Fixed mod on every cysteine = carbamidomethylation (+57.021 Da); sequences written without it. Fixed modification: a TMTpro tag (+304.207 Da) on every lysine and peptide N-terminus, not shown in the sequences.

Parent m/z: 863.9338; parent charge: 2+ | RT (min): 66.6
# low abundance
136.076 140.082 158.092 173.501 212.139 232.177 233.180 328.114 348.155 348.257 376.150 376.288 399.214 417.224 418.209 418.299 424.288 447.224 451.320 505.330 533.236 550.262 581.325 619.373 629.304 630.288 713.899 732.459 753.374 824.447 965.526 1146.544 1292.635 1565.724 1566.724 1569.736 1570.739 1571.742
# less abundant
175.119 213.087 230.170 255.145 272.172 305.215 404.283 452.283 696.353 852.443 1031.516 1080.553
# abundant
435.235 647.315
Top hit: FEDGVLDPDYPR [firm]
PTMs: only the fixed ones
Precursor mass error: -0.2 ppm
Explained intensity: 85%
Bond coverage: 11 of 11
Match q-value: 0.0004
Measured neutral mass: 1725.853 Da
Stretches of unproven order: none
What each peak is:
175.119  y1
272.172  y2
435.235  y3
550.262  y4
647.315  y5
1031.516  y9
1146.544  y10
452.283  b1
581.325  b2
696.353  b3
753.374  b4
852.443  b5
965.526  b6
1080.553  b7
1292.635  b9
158.092  y1-17
255.145  y2-17
417.224  y3-18
418.209  y3-17
533.236  y4-17
629.304  y5-18
630.288  y5-17
424.288  a1
824.447  a5
213.087  DP internal
328.114  DPD internal
376.150  PDY internal
136.076  Y immonium
305.215  cleaved tag

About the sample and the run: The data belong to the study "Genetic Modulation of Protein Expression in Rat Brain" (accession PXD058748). Organism of origin: Rattus norvegicus. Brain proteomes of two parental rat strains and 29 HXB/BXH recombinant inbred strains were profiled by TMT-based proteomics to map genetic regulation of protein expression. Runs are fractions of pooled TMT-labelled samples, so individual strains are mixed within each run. The proteins underwent trypsin digestion. Spectra from Orbitrap Fusion, fragmentation method HCD.